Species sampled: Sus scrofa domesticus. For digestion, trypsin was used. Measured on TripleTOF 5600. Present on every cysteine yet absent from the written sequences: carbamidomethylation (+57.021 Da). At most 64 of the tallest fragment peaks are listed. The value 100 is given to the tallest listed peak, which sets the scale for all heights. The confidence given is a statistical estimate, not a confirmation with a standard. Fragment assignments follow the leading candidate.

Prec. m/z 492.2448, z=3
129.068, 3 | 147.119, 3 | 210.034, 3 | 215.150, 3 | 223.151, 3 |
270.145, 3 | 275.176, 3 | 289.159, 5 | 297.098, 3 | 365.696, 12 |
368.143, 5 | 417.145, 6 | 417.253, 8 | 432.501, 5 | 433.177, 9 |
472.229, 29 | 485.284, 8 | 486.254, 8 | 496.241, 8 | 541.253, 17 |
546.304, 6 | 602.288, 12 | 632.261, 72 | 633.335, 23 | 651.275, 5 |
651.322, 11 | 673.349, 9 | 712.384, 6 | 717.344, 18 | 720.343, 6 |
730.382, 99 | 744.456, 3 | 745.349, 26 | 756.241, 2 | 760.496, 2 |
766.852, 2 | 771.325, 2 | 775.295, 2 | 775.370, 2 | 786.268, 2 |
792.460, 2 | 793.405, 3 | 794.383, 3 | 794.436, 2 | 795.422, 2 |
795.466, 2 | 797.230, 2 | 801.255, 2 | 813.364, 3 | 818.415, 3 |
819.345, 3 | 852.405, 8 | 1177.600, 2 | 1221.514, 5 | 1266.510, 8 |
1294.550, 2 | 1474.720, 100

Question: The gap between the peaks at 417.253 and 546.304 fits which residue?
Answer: The gap is 129.051, which matches glutamate (E), residue mass 129.043.

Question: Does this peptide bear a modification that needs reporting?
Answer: None to report.

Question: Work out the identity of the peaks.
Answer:
* 417.253 = y3 +NRK
* 546.304 = y4 +E
* 633.335 = y5 +S
* 730.382 = y6 +P
* 365.696 = y6++
* 472.229 = b3 +RWE
* 632.261 = b4 +C
* 745.349 = b5 +L
* 712.384 = y6-H2O
* 1474.720 = p

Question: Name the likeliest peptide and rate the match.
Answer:
1. RWECLPSENRK: 0.99